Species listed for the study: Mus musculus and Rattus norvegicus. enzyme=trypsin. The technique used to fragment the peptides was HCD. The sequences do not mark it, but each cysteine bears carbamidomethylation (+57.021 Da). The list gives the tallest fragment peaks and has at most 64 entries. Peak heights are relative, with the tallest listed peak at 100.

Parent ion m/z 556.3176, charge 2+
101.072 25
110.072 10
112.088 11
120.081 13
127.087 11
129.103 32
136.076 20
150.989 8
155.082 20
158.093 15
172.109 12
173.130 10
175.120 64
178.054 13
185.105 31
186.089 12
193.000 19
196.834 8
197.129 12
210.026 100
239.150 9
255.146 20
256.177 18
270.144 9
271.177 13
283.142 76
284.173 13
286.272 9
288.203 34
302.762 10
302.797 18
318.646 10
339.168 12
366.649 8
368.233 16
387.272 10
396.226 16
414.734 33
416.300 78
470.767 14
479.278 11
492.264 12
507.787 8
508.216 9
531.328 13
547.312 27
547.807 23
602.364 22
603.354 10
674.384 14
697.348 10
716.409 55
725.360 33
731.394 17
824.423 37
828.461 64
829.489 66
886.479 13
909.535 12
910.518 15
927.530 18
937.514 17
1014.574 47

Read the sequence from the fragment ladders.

At charge 2+, a precursor m/z of 556.3176 gives a neutral mass of 1110.621 Da.

The y series is read from the C-terminus and starts from water plus a proton (19.018):
y1 175.120: +156.102 = R
y2 288.203: +113.083 = L/I
y3 387.272: +99.069 = V
y5 603.354: +216.082 = maybe D + T, or E + S; order not shown
y6 674.384: +71.030 = A
y8 828.461: +154.077 = maybe G + P; order not shown
y9 927.530: +99.069 = V
Mass difference, last y ion to MH+: 184.10 = maybe P + S; order not shown

b ladder, starting at 1.007 for a proton, read from the N-terminus:
b 185.105: +184.098 = maybe P + S; order not shown
b 284.173: +99.068 = V
b 725.360: +441.187 = a gap, left open
b 824.423: +99.063 = V
b 937.514: +113.091 = L/I
End of the b ladder to MH+ - H2O: 156.10 = R

What the steps support is (184.098 Da)V(154.077 Da)A(216.082 Da)VLR; they leave the rest open. Mass does not tell L from I, so L stands for either.

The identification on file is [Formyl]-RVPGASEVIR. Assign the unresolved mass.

[Formyl]-R accounts for the 184.098 gap (calc. 184.096).
PG accounts for the 154.077 gap (calc. 154.074).
SE accounts for the 216.082 gap (calc. 216.075).
The whole peptide comes to 1110.615 Da, against 1110.621 measured.

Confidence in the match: 90%
Matched peaks:
175.120 → y1
828.461 → y8
824.423 → b8
288.203 → y2
414.734 → y8 2+
725.360 → b7
185.105 → b1
547.312 → precursor-H2O 2+
547.807 → precursor-NH3 2+
255.146 → b5 2+
256.177 → a2
927.530 → y9
937.514 → b9
158.093 → y1-NH3
674.384 → y6
284.173 → b2
271.177 → y2-NH3
112.088 → imm(R-NH3)
387.272 → y3
603.354 → y5